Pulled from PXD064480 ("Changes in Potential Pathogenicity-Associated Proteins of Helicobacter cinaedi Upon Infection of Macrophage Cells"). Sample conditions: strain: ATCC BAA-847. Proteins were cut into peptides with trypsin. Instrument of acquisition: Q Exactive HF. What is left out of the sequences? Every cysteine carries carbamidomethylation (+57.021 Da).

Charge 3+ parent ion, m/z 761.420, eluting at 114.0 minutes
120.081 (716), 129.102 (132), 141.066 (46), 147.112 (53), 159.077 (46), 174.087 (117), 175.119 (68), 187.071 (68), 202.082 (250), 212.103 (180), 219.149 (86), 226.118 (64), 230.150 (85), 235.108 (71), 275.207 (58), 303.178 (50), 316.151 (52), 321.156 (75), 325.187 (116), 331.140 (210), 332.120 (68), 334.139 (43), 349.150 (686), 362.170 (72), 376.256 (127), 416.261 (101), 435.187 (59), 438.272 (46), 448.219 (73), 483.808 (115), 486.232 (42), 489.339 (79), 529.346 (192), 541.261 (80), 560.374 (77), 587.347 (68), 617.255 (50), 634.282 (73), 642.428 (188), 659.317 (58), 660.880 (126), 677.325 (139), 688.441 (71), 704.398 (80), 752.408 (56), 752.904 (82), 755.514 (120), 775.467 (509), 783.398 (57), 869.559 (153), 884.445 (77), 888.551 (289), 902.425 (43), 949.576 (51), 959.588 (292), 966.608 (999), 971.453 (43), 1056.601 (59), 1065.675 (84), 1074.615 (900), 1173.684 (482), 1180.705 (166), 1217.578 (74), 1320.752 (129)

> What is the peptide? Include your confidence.
ADFTKNPQSIDVPNLLLLQR
ID confidence: confident
Lower-ranked matches: nothing close

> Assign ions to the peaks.
175.119: y1 | 303.178: y2 | 416.261: y3 | 529.346: y4 | 642.428: y5 | 755.514: y6 | 869.559: y7 | 966.608: y8 | 483.808: y8(2+) | 1065.675: y9 | 1180.705: y10 | 187.071: b2 | 334.139: b3 | 435.187: b4 | 677.325: b6 | 1217.578: b11 | 949.576: y8-17 | 659.317: b6-18 | 971.453: b9-18 | 486.232: b9-18(2+) | 159.077: a2 | 316.151: internal SID | 325.187: internal PNL | 438.272: internal PNLL | 541.261: internal PQSID | 120.081: Imm-F

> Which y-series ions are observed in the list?
y1, y2, y3, y4, y5, y6, y7, y8, y9 and y10.

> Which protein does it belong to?
Multifunctional fusion protein (rpoB, A0ABN0B7Z4), residues 13 to 32.